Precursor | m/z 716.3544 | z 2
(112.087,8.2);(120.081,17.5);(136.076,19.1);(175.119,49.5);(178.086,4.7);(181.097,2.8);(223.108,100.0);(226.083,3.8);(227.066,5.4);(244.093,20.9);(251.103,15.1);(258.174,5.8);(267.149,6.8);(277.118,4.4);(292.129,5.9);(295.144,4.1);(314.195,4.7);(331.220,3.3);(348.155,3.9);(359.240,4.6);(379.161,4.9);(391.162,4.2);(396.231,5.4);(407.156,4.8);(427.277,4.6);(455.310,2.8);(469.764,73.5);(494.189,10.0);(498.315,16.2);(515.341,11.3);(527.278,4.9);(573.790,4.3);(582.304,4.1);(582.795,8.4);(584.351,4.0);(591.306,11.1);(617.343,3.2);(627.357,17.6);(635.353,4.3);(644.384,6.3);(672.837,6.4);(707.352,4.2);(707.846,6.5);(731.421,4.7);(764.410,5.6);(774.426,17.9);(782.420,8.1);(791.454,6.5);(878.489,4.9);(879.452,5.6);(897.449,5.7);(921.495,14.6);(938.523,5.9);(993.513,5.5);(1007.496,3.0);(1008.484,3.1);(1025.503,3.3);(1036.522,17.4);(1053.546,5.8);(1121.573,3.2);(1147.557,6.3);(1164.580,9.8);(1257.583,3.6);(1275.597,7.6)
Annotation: 175.12 (y1 +R) | 331.22 (y2 +R) | 515.34 (y4 +AI) | 644.38 (y5 +E) | 791.45 (y6 +F) | 396.23 (y6²⁺) | 938.52 (y7 +F) | 469.76 (y7²⁺) | 1053.55 (y8 +D) | 527.28 (y8²⁺) | 591.31 (y9²⁺ +Q) | 672.84 (y10²⁺ +Y) | 251.10 (b2 +SY) | 379.16 (b3 +Q) | 494.19 (b4 +D) | 1257.58 (b10) | 314.20 (y2-NH3) | 427.28 (y3-NH3) | 498.32 (y4-NH3) | 627.36 (y5-NH3) | 774.43 (y6-NH3) | 921.50 (y7-NH3) | 1036.52 (y8-NH3) | 1164.58 (y9-NH3) | 582.30 (y9-H2O²⁺) | 582.80 (y9-NH3²⁺) | 223.11 (a2) | 707.35 (parent-H2O²⁺) | 707.85 (parent-NH3²⁺) | 244.09 (internal QD) | 267.15 (internal FF-CO) | 277.12 (internal FE) | 292.13 (internal YQ) | 295.14 (internal FF) | 348.16 (internal FEA) | 391.16 (internal QDF) | 407.16 (internal YQD) | 112.09 (immonium R-NH3) | 120.08 (immonium F) | 136.08 (immonium Y)
Candidate sequences:
1) SYQDFFEAIRR, 0.99
Modifications: none; Calculated monoisotopic mass: 1430.6943 Da; Mass error: -0.0 ppm; Intensity explained: 83%; Observed mass: 1430.694 Da; Order not fixed by the main ion series: A8-I9

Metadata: Recorded for this sample: run type: standard. Ions fragmented via HCD. These are synthetic peptides, not a digest.